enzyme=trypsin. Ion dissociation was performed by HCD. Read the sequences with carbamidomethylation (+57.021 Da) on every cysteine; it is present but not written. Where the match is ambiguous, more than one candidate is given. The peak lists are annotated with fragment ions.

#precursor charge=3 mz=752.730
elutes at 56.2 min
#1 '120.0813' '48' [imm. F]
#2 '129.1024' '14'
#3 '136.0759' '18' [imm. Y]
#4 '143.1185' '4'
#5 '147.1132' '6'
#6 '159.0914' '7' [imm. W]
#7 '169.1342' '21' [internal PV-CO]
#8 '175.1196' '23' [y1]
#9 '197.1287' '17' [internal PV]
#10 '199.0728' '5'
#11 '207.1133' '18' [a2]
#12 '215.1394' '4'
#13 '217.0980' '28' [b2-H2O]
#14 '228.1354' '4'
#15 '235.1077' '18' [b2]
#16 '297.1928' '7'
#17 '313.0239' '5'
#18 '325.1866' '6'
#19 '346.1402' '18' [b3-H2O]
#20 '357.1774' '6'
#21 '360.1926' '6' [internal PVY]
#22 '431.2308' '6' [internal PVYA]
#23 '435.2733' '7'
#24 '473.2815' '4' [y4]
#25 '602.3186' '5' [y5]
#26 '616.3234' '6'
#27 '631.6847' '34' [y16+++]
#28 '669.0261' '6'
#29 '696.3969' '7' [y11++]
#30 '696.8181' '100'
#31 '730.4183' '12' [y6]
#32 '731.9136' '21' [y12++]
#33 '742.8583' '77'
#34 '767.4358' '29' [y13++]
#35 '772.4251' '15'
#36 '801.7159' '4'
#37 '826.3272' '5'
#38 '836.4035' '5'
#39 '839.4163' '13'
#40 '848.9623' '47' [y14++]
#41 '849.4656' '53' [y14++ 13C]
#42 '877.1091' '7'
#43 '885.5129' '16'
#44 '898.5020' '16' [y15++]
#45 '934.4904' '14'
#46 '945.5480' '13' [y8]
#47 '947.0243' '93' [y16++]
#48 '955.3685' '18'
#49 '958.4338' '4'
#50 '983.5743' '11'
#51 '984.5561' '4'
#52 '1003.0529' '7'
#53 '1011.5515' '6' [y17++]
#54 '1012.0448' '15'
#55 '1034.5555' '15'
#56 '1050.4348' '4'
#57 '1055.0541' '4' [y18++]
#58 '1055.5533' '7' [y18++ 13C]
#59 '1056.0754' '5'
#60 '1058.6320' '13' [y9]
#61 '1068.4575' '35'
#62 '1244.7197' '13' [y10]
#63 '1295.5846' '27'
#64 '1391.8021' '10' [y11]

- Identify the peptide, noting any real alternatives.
  #1 FSEPVYAAFWLSKKENAIR (confidence 0.90)